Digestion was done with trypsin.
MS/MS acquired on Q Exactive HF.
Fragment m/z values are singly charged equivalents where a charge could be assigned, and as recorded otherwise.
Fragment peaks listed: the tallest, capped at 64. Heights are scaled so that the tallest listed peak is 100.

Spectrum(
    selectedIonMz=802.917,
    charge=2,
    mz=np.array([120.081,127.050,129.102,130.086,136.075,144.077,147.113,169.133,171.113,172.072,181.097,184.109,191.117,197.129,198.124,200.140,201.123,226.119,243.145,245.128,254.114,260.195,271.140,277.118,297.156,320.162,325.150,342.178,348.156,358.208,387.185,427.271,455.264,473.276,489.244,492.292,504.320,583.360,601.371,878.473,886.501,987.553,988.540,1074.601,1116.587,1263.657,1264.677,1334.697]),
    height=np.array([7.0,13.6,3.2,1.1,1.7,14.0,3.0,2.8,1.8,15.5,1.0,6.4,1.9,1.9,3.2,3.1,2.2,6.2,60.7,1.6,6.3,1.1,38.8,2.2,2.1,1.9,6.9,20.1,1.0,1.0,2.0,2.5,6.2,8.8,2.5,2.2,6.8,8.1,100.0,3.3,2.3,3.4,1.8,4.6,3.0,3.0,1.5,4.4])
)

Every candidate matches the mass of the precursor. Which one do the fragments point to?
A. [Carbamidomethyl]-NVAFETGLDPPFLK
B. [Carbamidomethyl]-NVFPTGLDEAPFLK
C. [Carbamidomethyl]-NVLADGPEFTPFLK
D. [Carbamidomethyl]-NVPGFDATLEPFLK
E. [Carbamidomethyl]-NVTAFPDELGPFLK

Option A. Matches (b and y ions) = 13 for A, 6 for B, 7 for C, 6 for D and 6 for E.

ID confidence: 0.85
Identified fragments: 601.371 -> y5; 243.145 -> a2; 271.140 -> b2; 342.178 -> b3; 172.072 -> b1; 144.077 -> a1; 120.081 -> immonium F; 325.150 -> b3-17; 504.320 -> y4; 254.114 -> b2-17; 455.264 -> int PPFL; 1334.697 -> y12; 987.553 -> y9; 129.102 -> y1-18; 147.113 -> y1; 1116.587 -> y10; 1263.657 -> y11; 489.244 -> b4; 886.501 -> y8; 277.118 -> int FE; 387.185 -> int TGLD; 171.113 -> int VA; 245.128 -> int PF; 260.195 -> y2; 130.086 -> y1-17; 348.156 -> int AFE